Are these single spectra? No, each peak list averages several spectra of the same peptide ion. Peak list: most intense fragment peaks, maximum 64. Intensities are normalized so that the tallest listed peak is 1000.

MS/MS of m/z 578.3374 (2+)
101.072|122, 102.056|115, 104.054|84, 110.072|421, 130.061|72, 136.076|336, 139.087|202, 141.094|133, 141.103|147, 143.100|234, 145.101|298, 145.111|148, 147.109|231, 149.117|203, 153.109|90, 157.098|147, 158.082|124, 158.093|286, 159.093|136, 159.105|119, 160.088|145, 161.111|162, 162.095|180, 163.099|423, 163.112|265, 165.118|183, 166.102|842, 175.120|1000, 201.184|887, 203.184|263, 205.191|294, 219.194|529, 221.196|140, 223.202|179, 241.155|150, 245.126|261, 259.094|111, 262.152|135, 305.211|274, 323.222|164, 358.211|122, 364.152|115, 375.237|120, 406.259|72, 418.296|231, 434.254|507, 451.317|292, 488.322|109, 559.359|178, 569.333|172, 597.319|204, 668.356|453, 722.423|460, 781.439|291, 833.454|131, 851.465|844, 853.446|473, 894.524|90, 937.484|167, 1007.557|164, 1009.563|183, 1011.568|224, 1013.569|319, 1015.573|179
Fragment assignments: 175.12 y_1+ | 262.15 y_2+ | 375.24 y_3+ | 488.32 y_4+ | 559.36 y_5+ | 722.42 y_6+ | 434.25 b_1+ | 597.32 b_2+ | 668.36 b_3+ | 781.44 b_4+ | 894.52 b_5+ | 158.09 y_1-NH3+ | 245.13 y_2-NH3+ | 358.21 y_3-NH3+ | 406.26 a_1+ | 569.33 parent-H2O++ | 102.06 immonium E | 136.08 immonium Y | 305.21 whole tag
Top hit: [iTRAQ8plex]-EYALLSR (prob. 0.99)
Share of listed intensity explained: 32%
Backbone bonds with an ion: 6 of 6
Source protein: Transcriptional regulatory protein BasR (basR, P30843)
Location: 154-160
Order not shown by the fragments: none

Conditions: The sample was taken from Escherichia coli. Which fragmentation method? HCD.